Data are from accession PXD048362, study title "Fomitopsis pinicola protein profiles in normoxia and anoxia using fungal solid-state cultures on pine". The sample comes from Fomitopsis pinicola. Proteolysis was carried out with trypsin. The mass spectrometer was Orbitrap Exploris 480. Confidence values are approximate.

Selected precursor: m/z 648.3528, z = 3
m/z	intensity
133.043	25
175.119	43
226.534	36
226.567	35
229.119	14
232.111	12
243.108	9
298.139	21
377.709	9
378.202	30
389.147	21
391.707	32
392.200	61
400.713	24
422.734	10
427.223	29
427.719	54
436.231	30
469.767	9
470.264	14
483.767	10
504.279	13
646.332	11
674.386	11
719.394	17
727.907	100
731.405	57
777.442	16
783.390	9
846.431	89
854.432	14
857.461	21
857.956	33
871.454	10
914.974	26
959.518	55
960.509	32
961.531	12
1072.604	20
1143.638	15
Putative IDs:
#1 QNIHVAHAIIDGGILTDR	confident, 99%
Mods: none
Theoretical neutral mass: 1942.0385 Da
Precursor mass error: -1.0 ppm
Backbone bonds with an ion: 9 of 17
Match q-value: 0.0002
From protein: Short-chain dehydrogenase/reductase SDR (DAEQUDRAFT_730177, A0A165N3U2)
Residues: 188-205
Stretches of unproven order: Q1-N2, I3-H7, G13-I14, L15-D17
Fragment annotation:
175.119	y1
229.119	int ID
243.108	b2
391.707	b7-H2O++
392.200	b7-NH3++
400.713	b7++
427.223	b8-H2O++
427.719	b8-NH3++
436.231	b8++
483.767	b9-H2O++
504.279	y4
646.332	b6-NH3
674.386	y6
731.405	y7
783.390	b7-NH3
846.431	y8
854.432	b8-NH3
871.454	b8
959.518	y9
1072.604	y10
1143.638	y11